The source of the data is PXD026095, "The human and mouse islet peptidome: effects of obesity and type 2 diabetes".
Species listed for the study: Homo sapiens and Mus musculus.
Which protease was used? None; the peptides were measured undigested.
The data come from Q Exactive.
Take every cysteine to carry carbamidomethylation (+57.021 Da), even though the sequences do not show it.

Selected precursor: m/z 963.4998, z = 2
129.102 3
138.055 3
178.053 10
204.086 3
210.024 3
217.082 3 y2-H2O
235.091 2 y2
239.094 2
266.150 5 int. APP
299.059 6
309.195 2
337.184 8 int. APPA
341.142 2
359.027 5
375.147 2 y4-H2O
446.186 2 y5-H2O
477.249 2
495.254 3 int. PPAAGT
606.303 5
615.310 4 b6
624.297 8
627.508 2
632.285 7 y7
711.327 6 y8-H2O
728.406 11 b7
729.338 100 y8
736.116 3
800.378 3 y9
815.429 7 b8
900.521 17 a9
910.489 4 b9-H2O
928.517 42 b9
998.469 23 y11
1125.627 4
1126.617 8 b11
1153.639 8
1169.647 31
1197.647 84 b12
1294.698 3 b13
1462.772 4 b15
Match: NSRVSAISLPTAPPAAGTES (fairly high)
Modifications: none
Calculated monoisotopic mass: 1924.9854 Da
Precursor error: -0.2 ppm
Protein match: Trypsin-2 (PRSS2, P07478)
Location: 120-139
Taxon: Homo sapiens
Observed mass: 1924.985 Da
Residues whose order the peaks leave open: N1-A6, P10-T11, P14-A15, A16-T18, E19-S20